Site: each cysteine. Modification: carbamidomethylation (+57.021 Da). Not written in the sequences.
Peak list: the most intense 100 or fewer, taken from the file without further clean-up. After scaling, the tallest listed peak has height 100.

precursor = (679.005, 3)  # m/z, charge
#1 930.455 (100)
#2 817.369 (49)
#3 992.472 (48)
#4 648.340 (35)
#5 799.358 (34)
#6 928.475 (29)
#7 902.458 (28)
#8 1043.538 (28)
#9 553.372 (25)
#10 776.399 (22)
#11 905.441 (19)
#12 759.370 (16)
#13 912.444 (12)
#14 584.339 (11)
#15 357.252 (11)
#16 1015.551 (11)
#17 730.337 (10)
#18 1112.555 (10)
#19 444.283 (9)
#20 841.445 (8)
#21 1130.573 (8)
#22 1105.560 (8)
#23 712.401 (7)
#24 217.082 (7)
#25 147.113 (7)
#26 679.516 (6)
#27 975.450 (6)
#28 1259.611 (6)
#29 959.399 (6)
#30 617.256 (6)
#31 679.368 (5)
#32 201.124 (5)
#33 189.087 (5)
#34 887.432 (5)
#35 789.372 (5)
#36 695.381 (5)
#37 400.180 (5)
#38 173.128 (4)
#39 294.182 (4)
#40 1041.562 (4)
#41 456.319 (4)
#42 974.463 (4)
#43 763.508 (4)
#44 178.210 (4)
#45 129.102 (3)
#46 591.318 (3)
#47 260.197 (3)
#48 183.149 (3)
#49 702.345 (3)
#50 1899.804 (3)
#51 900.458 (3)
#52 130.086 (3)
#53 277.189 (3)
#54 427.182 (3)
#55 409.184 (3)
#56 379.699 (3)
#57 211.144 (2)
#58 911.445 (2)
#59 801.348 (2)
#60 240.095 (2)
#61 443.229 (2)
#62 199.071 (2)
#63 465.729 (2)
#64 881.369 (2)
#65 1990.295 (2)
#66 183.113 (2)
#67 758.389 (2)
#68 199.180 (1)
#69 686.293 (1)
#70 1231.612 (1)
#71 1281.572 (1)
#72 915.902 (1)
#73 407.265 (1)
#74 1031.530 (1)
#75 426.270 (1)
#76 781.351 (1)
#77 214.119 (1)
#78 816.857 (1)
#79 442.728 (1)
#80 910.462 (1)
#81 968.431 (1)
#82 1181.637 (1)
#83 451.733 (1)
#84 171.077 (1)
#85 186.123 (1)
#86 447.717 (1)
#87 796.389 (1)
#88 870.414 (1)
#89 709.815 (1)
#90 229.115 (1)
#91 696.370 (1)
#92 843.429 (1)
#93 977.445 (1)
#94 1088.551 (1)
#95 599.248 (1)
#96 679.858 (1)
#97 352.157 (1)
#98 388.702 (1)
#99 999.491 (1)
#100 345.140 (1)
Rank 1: DDRETLSLLSEQGM[Oxidation]SPLK (very high, 99%)
PTMs: oxidation on M14; Molecular formula: C84H143N23O33S; Share of listed intensity explained: 84%; Bonds covered: 13 of 17; Taxon: Spodoptera frugiperda; Neutral mass: 2033.993 Da
Marked peaks: {"129.102": "y1-H2O", "130.086": "y1-NH3", "147.113": "y1", "173.128": "internal-LS-CO", "183.113": "internal-LS-H2O", "183.149": "internal-PL-CO", "189.087": "internal-SE-CO", "199.071": "internal-SE-H2O", "201.124": "internal-LS", "211.144": "internal-PL", "217.082": "internal-SE", "260.197": "y2", "345.140": "internal-SEQ", "357.252": "y3", "379.699": "y7-H2O(2+)", "388.702": "y7(2+)", "400.180": "b7-H2O(2+)", "409.184": "b7(2+)", "426.270": "y4-H2O", "444.283": "y4", "465.729": "b8(2+)", "584.339": "y6-CH4SO", "591.318": "y5", "599.248": "b5-H2O", "617.256": "b5", "648.340": "y6", "702.345": "a6", "712.401": "y7-CH4SO", "730.337": "b6", "758.389": "y7-H2O", "759.370": "y7-NH3", "776.399": "y7", "789.372": "a7", "799.358": "b7-H2O", "817.369": "b7", "841.445": "y8-CH4SO", "887.432": "y8-H2O", "902.458": "a8", "905.441": "y8", "912.444": "b8-H2O", "928.475": "y9-CH4SO", "930.455": "b8", "974.463": "y9-H2O", "975.450": "y9-NH3", "992.472": "y9", "1015.551": "a9", "1041.562": "y10-CH4SO", "1043.538": "b9", "1105.560": "y10", "1112.555": "b10-H2O", "1130.573": "b10", "1231.612": "a11", "1259.611": "b11"}

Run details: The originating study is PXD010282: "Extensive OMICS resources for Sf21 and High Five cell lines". Organisms in this study: Spodoptera frugiperda and Trichoplusia ni. Experimental condition: strain: High Five; material: cells; extract: tryptic peptides, high pH reversed-phase prefractionated; method: MaxQuant Andromeda peak list, HCD FTMS. Digestion of the proteins employed trypsin. Fragments with a clear isotope pattern were recalculated as singly charged ions.